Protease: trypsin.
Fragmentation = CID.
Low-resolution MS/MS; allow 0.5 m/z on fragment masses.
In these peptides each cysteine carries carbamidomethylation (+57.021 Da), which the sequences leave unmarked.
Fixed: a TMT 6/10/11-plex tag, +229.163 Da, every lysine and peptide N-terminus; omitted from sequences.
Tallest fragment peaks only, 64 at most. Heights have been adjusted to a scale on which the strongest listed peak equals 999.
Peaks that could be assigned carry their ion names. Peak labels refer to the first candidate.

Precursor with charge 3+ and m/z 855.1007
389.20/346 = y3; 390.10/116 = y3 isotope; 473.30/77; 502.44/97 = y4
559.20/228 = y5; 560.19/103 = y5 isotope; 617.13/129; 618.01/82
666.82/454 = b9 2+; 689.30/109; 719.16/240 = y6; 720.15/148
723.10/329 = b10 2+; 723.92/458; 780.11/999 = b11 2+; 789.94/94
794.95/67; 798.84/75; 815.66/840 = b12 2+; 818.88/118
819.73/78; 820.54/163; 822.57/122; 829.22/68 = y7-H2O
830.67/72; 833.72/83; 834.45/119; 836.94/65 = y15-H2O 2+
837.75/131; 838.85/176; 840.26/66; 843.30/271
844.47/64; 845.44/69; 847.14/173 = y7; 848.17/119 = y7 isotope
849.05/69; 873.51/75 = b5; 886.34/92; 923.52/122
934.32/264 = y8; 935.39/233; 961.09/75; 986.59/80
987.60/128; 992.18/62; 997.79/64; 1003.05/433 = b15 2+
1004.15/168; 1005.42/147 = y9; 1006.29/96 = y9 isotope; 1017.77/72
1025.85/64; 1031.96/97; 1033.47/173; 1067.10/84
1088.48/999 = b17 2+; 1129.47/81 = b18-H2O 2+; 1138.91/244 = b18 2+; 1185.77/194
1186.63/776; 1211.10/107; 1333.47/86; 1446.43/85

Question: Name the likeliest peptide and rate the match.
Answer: QCPEETQMVLLASQCGLTLR
How sure: 0.99

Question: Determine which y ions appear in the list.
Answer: y3, y4, y5, y6, y7, y8 and y9.

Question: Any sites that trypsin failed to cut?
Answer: Missed sites: 0.